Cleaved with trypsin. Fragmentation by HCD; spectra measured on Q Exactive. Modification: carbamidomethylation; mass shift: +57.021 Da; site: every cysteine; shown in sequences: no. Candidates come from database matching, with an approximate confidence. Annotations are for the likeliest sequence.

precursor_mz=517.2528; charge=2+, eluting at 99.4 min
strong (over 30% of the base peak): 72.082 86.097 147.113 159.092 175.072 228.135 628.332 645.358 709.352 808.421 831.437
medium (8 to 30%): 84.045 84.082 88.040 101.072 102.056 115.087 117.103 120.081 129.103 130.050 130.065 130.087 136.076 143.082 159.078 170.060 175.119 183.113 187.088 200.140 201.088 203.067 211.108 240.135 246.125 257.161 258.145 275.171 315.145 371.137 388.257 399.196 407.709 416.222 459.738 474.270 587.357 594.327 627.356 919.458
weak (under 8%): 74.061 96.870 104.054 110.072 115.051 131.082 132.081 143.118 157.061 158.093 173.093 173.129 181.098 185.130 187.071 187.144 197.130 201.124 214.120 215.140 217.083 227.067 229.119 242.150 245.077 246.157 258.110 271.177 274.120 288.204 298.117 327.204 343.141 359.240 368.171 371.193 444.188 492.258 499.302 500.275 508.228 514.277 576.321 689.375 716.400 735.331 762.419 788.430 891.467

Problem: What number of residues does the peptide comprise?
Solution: Its length is 8 residues.

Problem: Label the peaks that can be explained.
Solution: 147.11 is y1, 275.17 is y2, 388.26 is y3, 645.36 is y5, 831.44 is y6, 416.22 is y6++, 459.74 is y7++, 203.07 is b2, 129.10 is y1-H2O, 130.09 is y1-NH3, 257.16 is y2-H2O, 258.15 is y2-NH3, 500.28 is y4-NH3, 628.33 is y5-NH3, 407.71 is y6-NH3++, 371.14 is b3-H2O, 88.04 is a1, 175.07 is a2, 371.19 is internal-QEL, 444.19 is internal-WQE, 84.05 is E-H2O immonium, 84.08 is K-NH3 immonium, 86.10 is L/I immonium, 101.07 is Q immonium, 102.06 is E immonium, 159.09 is W immonium

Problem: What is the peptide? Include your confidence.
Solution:
- DSWQELQK, 99%

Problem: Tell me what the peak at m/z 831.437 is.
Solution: The signal at m/z 831.437 corresponds to y6, namely the last 6 residues (WQELQK), charge 1+.

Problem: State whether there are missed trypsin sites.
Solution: Zero missed sites.